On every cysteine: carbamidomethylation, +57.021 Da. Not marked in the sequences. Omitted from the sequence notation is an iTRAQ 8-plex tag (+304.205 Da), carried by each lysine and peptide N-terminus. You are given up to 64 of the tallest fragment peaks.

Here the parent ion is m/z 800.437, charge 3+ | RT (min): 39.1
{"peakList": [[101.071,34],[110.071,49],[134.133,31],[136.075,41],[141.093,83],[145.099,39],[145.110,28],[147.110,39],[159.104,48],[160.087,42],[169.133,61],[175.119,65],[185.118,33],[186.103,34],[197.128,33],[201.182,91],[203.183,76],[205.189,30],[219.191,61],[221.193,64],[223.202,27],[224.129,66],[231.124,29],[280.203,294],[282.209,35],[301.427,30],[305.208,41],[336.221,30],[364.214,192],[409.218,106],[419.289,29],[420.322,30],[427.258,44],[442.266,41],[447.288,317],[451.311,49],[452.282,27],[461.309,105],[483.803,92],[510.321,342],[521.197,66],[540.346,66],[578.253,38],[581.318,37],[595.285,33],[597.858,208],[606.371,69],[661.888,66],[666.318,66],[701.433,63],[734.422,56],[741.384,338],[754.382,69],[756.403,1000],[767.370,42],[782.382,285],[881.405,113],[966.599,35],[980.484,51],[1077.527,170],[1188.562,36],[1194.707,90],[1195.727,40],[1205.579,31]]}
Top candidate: RPPPTLLDQPVNTAADYAR (prob. 99%)
Mods: only the fixed ones; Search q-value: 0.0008
Marked peaks: 101.071 is immonium Q, 136.075 is immonium Y, 175.119 is y1, 409.218 is y3, 427.258 is b5++, 461.309 is b1, 483.803 is b6++, 540.346 is b7++, 578.253 is y5-NH3, 595.285 is y5, 597.858 is b8++, 661.888 is b9++, 666.318 is y6, 767.370 is y7, 881.405 is y8, 966.599 is b6, 980.484 is y9, 1077.527 is y10, 1188.562 is y11-NH3, 1194.707 is b8, 1205.579 is y11

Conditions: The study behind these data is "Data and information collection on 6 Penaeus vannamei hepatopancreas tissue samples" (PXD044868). Organism: Penaeus vannamei. The proteins were cleaved with trypsin. Instrument of acquisition: Q Exactive HF.